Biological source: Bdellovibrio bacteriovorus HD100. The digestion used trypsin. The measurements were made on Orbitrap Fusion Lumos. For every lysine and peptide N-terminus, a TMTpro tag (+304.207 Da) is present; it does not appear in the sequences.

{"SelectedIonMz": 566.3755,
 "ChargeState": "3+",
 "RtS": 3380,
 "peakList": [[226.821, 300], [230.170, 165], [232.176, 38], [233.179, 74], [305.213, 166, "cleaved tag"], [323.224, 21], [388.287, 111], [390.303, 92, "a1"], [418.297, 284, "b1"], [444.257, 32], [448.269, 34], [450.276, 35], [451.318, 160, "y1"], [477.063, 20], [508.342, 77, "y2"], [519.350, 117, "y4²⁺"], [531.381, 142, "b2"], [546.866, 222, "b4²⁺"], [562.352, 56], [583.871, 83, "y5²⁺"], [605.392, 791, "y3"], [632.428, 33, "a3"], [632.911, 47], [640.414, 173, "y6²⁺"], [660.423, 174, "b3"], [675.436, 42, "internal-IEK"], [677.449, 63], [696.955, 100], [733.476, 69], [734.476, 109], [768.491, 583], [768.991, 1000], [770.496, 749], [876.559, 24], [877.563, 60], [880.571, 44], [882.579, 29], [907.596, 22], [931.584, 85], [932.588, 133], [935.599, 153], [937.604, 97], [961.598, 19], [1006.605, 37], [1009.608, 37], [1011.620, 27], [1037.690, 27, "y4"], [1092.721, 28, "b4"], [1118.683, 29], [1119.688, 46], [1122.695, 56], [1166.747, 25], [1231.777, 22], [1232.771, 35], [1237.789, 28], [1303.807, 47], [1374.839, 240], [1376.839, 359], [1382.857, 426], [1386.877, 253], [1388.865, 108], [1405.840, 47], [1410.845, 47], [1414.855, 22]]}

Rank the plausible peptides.
LIEKPGK (99%)

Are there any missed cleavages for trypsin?
The peptide contains none.